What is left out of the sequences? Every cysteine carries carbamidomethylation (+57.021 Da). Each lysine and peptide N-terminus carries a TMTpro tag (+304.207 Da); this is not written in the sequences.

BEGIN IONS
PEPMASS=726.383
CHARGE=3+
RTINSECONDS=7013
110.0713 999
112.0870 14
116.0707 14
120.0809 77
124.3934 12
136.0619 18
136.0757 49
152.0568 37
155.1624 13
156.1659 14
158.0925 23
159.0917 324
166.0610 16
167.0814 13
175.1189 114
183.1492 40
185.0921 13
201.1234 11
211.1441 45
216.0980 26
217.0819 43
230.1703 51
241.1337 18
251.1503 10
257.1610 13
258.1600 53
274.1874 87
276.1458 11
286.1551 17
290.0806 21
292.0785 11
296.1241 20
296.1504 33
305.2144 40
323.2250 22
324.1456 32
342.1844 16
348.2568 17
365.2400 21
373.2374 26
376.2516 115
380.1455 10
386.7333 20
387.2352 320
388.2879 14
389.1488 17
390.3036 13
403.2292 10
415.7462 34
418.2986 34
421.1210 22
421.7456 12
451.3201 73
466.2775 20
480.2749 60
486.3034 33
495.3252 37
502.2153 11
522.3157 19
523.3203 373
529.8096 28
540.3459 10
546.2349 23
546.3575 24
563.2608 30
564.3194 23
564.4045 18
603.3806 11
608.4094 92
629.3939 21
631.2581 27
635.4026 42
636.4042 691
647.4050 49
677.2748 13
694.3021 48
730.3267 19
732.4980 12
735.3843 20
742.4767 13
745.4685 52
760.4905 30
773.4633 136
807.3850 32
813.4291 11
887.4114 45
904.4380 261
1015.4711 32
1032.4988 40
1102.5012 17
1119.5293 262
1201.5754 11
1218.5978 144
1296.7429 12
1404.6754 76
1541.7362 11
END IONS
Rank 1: AFIHWVSQPLMCEVR (almost certain)
Molecular formula: C93[13C]7H154N24[15N]2O24S2 | Monoisotopic mass: 2176.1246 Da | Intensity explained: 84% | Backbone bonds with an ion: 14 of 14 | From protein: Glutamine--tRNA ligase (QARS1, P47897) | Organism: Homo sapiens | Precursor neutral mass: 2176.127 Da
Fragment ions: immonium H (110.0713), immonium R-NH3 (112.0870), immonium F (120.0809), y1-NH3 (158.0925), immonium W (159.0917), y1 (175.1189), internal PL-CO (183.1492), internal PL (211.1441), internal SQ (216.0980), internal IH (251.1503), y2-NH3 (257.1610), internal WV-CO (258.1600), y2 (274.1874), internal WV (286.1551), internal CE (290.0806), internal MC (292.0785), internal HW-CO (296.1504), cleaved tag (305.2144), internal HW (324.1456), internal PLM (342.1844), a1 (348.2568), b1 (376.2516), b4^2+ (387.2352), internal CEV (389.1488), y3 (403.2292), internal MCE (421.1210), b5^2+ (480.2749), a2 (495.3252), internal PLMC (502.2153), b2 (523.3203), b6^2+ (529.8096), y4-NH3 (546.2349), y4 (563.2608), b7-H2O^2+ (564.3194), a3 (608.4094), internal PLMCE (631.2581), b3 (636.4042), y5-NH3 (677.2748), y5 (694.3021), internal PLMCEV (730.3267), a4 (745.4685), b4 (773.4633), y6 (807.3850), y7-NH3 (887.4114), y7 (904.4380), y8-NH3 (1015.4711), y8 (1032.4988), y9-NH3 (1102.5012), y9 (1119.5293), y10-NH3 (1201.5754), y10 (1218.5978), y11 (1404.6754), y12 (1541.7362)

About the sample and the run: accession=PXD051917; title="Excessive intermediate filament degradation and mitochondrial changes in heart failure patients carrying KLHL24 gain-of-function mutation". The specimen is from Homo sapiens. The protease used was trypsin. Mass spectrometer Orbitrap Exploris 480, fragmentation HCD.